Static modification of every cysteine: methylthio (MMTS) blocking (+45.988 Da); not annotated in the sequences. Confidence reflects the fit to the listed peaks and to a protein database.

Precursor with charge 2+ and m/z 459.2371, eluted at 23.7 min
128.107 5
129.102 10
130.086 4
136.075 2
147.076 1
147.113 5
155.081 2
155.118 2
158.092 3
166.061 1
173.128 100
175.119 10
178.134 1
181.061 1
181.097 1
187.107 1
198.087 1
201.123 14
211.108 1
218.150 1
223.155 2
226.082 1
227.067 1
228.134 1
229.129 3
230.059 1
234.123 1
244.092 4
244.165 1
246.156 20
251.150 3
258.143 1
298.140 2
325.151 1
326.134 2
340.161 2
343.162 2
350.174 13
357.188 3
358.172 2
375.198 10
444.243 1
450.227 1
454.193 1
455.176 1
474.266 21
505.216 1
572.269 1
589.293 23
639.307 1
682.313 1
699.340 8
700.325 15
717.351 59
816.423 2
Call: TVQDVEAR [0.99]
Modified residues: none; Molecular formula: C37H64N12O15; Theoretical neutral mass: 916.4614 Da; Bonds covered: 7 of 7; Neutral mass: 916.460 Da; Order not fixed by the main ion series: none
Ion assignments: a2 = 173.128 | y6 = 717.351 | y5 = 589.293 | y4 = 474.266 | y2 = 246.156 | y6-17 = 700.325 | b2 = 201.123 | y6-18^2+ = 350.174 | y1 = 175.119 | y3 = 375.198 | y6-18 = 699.340 | int(QD) = 244.092 | y1-17 = 158.092 | y2-17 = 229.129 | y3-18 = 357.188 | int(VQD) = 343.162 | y3-17 = 358.172 | y7 = 816.423 | precursor-18^2+ = 450.227 | int(VQ) = 228.134 | y5-17 = 572.269

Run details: Origin (species): Marchantia polymorpha. Peptides were produced with trypsin as the protease. Recorded with HCD fragmentation (instrument: Orbitrap Exploris 480).